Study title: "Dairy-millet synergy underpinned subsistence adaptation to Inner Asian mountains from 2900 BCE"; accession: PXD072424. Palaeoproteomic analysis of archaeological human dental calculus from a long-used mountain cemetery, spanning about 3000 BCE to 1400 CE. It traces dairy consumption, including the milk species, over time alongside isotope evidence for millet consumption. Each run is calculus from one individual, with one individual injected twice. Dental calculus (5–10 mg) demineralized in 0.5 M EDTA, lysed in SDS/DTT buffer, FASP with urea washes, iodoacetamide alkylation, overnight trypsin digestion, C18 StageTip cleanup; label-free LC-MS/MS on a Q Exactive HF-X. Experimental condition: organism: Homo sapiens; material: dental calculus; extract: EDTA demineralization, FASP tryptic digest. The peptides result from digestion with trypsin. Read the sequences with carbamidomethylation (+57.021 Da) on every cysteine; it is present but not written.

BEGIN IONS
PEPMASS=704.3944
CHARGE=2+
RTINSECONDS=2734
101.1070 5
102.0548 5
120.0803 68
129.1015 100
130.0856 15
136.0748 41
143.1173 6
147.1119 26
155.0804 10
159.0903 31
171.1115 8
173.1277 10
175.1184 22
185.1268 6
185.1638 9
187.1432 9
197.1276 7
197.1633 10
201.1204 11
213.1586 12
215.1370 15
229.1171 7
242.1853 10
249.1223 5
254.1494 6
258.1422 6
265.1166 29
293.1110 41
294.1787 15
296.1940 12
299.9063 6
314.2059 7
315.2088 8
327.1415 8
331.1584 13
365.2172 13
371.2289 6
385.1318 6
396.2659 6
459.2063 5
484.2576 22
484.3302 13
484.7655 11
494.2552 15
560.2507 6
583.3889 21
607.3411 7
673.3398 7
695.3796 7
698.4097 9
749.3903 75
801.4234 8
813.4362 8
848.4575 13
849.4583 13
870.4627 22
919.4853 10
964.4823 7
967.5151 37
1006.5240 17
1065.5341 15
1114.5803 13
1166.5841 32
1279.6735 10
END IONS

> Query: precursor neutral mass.
M = (m/z − 1.00728) × 2 = 1406.774 Da.

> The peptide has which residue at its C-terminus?
K (lysine).

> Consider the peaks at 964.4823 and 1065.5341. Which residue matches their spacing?
The spacing of 101.0518 matches threonine (T), whose residue mass is 101.0477.

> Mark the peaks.
101.11 a_1
102.05 immonium E
120.08 immonium F
129.10 y_1-H2O
130.09 y_1-NH3
147.11 y_1
242.19 b_2
294.18 y_2
365.22 y_3
459.21 internal-TDEL
494.26 y_4
607.34 y_5
695.38 prec-H2O^2
801.42 b_7
849.46 y_7
964.48 y_8
1065.53 y_9
1114.58 b_10
1166.58 y_10
1279.67 y_11

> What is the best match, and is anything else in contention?
KLTTDELIEAFK [0.99]

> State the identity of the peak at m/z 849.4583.
Identity of m/z 849.4583: y_7 - the last 7 residues (ELIEAFK), charge 1+.

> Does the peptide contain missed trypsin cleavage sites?
1 left uncut: after K1.

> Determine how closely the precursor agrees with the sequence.
Referenced to the computed m/z of 704.3901, the error is +6.1 ppm.

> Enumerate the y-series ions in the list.
y1, y2, y3, y4, y5, y7, y8, y9, y10 and y11.